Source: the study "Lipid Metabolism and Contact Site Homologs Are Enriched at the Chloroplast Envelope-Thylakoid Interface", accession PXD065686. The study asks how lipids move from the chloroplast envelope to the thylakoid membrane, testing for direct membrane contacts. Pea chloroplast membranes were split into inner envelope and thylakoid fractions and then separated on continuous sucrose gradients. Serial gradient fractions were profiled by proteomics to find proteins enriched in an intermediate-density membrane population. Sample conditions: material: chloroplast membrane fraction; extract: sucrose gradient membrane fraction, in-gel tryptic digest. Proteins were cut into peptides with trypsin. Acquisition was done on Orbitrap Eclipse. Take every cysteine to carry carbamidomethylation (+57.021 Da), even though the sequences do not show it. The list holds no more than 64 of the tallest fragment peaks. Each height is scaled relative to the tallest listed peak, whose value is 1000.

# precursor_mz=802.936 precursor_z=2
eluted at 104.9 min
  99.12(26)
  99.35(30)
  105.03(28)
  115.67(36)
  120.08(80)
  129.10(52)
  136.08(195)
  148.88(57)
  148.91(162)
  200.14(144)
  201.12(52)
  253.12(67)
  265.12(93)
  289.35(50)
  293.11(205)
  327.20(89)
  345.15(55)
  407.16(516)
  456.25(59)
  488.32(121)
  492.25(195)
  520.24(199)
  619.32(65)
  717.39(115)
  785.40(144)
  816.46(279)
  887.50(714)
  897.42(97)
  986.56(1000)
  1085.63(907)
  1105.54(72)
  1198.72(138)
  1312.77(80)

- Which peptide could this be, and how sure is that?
  YENIVVAVNDILSR [very strong, 99%]

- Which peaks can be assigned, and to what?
  136.08 immonium Y | 201.12 int(LS) | 265.12 a(2) | 293.11 b(2) | 327.20 int(NIV) | 407.16 b(3) | 488.32 y(4) | 492.25 a(4) | 520.24 b(4) | 619.32 b(5) | 717.39 y(6) | 816.46 y(7) | 887.50 y(8) | 986.56 y(9) | 1085.63 y(10) | 1198.72 y(11) | 1312.77 y(12)

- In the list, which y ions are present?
  y4, y6, y7, y8, y9, y10, y11 and y12.

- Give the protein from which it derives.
  PsbQ-like protein 3, chloroplastic (KIW84_054141, A0A9D5AHS7, Pisum sativum), residues 163 to 176.

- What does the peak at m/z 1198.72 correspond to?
  The ion observed at m/z 1198.72 is y(11). It represents the last 11 residues (IVVAVNDILSR), charge 1+.